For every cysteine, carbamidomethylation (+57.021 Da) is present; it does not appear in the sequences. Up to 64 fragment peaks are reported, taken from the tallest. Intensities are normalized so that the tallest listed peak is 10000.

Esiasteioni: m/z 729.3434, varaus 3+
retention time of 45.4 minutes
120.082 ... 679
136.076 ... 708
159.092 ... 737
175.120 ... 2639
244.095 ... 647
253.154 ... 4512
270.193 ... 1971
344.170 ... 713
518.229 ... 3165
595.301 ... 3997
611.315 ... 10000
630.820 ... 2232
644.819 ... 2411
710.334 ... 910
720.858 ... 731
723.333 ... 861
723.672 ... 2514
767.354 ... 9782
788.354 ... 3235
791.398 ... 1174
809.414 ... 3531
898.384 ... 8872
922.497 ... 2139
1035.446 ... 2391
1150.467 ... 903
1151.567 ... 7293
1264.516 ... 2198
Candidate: LRPEDPTINDHMGDAYWR (prob. 99%)
Mods: none; Formula: C95H140N28O30S; Precursor error: +3.3 ppm; Matched intensity: 89%; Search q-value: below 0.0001; Organism: Brucella abortus
Peak assignments:
136.076 → immonium Y
159.092 → immonium W
175.120 → y1
270.193 → b2
344.170 → y2-NH3
518.229 → y8²⁺
595.301 → y4
611.315 → b5
644.819 → b11²⁺
710.334 → y5
723.333 → precursor-H2O³⁺
723.672 → precursor-NH3³⁺
767.354 → y6
788.354 → y13²⁺
791.398 → b7-H2O
809.414 → b7
898.384 → y7
922.497 → b8
1035.446 → y8
1150.467 → y9
1151.567 → b10
1264.516 → y10

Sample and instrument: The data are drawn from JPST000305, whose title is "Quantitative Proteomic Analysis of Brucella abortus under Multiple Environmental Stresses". Species of origin: Brucella abortus. Sample conditions: strain: 104-M; material: cells. Proteolytic enzyme: trypsin. Mass spectrometer: Q Exactive.